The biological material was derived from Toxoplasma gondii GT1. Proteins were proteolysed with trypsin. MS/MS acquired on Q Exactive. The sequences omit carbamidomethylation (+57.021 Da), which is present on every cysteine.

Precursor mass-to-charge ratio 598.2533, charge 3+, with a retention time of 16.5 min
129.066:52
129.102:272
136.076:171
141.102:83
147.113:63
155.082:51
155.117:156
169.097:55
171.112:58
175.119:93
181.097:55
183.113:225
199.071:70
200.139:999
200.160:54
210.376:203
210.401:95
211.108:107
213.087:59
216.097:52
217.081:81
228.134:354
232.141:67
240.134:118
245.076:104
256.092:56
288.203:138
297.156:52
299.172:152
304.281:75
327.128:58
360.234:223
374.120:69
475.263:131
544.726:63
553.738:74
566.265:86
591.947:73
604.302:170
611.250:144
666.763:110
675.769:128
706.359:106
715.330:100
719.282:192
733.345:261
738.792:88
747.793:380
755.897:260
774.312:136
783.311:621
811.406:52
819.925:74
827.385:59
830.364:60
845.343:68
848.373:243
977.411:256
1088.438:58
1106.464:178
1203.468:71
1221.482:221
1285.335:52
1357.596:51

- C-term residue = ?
  That is lysine (K).

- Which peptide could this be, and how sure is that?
  NLAGSEDEEDEEDGRK
Confidence: very high, 99%

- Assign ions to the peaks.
  int(AG)	129.066
y1-H2O	129.102
y1	147.113
int(SE-H2O)	199.071
a2	200.139
b2-NH3	211.108
int(AGS)	216.097
int(SE)	217.081
b2	228.134
int(ED)	245.076
b3	299.172
y3	360.234
int(EDE)	374.120
y4	475.263
y9-H2O++	544.726
y9++	553.738
y5	604.302
y10++	611.250
y11-H2O++	666.763
y11++	675.769
y6-H2O	715.330
y12++	719.282
y6	733.345
y13-H2O++	738.792
y13++	747.793
y14-H2O++	774.312
y14++	783.311
y7-H2O	830.364
y7	848.373
y8	977.411
y9-H2O	1088.438
y9	1106.464
y10-H2O	1203.468
y10	1221.482

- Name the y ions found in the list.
  y1, y3, y4, y5, y6, y7, y8, y9, y10, y11, y12, y13 and y14.

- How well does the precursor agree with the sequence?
  With a calculated m/z of 598.2538, the error comes to -0.8 ppm.

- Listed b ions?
  b2 and b3.